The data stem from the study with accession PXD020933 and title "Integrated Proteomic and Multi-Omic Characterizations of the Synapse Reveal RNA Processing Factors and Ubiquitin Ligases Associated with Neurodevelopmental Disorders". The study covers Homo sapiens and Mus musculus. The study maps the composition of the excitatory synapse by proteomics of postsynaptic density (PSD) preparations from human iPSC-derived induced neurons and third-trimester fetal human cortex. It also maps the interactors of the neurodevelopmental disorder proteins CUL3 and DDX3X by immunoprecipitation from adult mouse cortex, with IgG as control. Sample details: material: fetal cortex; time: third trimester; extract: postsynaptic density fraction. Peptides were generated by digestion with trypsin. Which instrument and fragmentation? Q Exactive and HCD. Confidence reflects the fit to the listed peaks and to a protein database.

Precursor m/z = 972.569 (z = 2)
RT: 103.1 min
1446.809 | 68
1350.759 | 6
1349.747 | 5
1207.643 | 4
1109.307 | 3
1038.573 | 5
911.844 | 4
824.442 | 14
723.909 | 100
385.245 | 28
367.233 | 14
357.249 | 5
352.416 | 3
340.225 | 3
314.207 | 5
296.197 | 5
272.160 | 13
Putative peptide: LSLALPPLTLTPFPGPGPR
Confidence: 0.90
PTMs: none; Formula: C93H150N22O23; Calculated monoisotopic mass: 1943.1244 Da; Intensity explained: 94%; Bonds covered: 6 of 18; Measured neutral mass: 1943.123 Da; Residues whose order the peaks leave open: L1-L3, P7-T9, L10-T11, P12-R19
Peaks accounted for: 824.442 -> y8, 1038.573 -> y10, 1349.747 -> y13, 1446.809 -> y14, 723.909 -> y14++, 314.207 -> b3, 385.245 -> b4, 296.197 -> b3-H2O, 367.233 -> b4-H2O, 357.249 -> a4, 272.160 -> internal SLA, 1350.759 -> y13 isotope